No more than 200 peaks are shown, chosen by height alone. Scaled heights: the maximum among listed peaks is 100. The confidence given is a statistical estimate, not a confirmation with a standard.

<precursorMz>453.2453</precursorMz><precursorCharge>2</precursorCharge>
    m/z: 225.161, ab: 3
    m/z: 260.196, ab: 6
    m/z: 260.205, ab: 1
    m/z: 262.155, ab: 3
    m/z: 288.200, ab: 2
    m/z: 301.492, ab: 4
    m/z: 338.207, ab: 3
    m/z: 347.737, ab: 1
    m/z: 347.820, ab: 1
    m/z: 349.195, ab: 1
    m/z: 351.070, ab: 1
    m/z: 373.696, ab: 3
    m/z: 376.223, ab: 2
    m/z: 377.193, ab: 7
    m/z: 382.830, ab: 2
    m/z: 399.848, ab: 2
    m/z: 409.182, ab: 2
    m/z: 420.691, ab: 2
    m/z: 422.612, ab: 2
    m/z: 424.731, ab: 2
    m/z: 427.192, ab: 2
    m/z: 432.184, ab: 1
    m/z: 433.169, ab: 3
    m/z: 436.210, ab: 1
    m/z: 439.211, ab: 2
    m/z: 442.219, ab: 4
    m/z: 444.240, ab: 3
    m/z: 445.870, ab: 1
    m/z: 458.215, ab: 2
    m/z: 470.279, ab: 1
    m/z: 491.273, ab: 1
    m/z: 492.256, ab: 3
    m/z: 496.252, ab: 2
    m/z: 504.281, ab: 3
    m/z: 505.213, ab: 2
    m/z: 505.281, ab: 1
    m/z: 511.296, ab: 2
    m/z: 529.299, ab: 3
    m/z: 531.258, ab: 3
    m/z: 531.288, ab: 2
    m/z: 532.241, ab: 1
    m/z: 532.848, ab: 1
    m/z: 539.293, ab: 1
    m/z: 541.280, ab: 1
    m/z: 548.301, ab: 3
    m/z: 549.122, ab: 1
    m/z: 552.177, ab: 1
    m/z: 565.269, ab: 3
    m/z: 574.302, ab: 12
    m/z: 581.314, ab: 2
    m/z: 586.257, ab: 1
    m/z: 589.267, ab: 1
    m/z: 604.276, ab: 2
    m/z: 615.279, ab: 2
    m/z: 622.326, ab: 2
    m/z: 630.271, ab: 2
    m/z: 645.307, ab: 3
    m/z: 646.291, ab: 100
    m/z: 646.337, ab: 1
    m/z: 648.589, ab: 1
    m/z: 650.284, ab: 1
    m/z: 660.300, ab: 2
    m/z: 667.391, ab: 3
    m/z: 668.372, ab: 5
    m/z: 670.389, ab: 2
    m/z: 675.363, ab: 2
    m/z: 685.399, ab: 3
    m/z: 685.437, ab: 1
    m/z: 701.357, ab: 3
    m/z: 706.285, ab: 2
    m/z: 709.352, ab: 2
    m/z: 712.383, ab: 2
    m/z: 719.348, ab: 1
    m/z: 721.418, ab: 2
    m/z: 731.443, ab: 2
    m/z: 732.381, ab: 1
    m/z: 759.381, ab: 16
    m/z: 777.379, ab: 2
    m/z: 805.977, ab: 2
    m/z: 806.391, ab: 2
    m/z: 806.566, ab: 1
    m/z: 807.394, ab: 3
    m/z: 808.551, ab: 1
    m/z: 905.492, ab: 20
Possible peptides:
1. GYRPGDLK	firm
Error: -0.7 ppm
Cleavages seen: 6 of 7
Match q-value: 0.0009
Measured neutral mass: 904.476 Da
Specificity: one end was not made by the enzyme
Residues the ladder does not order: P4-G5
Identified fragments: 646.29 b6, 759.38 b7, 377.19 b3, 260.20 y2, 668.37 y6-NH3, 529.30 y5, 685.40 y6, 444.24 parent-H2O^2+, 531.26 b5, 667.39 y6-H2O, 424.73 y7^2+, 511.30 y5-H2O, 349.20 a3

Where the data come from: The sample analysed here came from Caulobacter vibrioides NA1000. Peptides were generated by digestion with trypsin. Data acquired on timsTOF Pro.